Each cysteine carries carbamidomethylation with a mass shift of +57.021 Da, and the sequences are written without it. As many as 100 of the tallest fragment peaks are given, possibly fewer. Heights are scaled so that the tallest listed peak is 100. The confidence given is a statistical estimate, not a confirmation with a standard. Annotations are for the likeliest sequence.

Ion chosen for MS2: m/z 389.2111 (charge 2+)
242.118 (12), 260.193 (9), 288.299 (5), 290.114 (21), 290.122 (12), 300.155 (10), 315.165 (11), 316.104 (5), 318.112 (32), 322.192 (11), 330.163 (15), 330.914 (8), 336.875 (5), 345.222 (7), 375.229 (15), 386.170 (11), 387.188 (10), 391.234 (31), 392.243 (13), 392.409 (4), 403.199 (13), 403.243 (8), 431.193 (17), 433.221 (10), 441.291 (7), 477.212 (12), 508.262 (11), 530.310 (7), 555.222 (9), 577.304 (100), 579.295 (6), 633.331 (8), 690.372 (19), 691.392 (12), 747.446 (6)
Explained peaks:
- y2, 260.193
- y3, 391.234
- y5, 577.304
- y6, 690.372
- b4, 387.188
- LAD internal, 300.155
- ADM internal, 318.112
- LADM internal, 431.193
Ranked matches:
  SLADMLK (0.90)
Mods: none | Chemical formula: C33H60N8O11S | Calculated mass: 776.4102 Da | Matched intensity: 46% | Bonds covered: 4 of 6 | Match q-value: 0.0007 | From protein: DNA-directed RNA polymerase subunit beta' (rpoC, Q9AAU1) | Location: 328-334 | Observed mass: 776.408 Da | Order taken from the database: A3-D4, L6-K7

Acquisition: Sample origin: Caulobacter vibrioides NA1000. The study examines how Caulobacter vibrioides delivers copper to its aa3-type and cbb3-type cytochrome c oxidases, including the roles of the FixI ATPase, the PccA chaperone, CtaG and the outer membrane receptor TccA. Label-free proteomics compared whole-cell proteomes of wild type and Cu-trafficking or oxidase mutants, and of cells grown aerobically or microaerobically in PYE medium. Sample details: strain: NA1000; material: whole cells. Protease for the digest: trypsin. Measured on timsTOF Pro.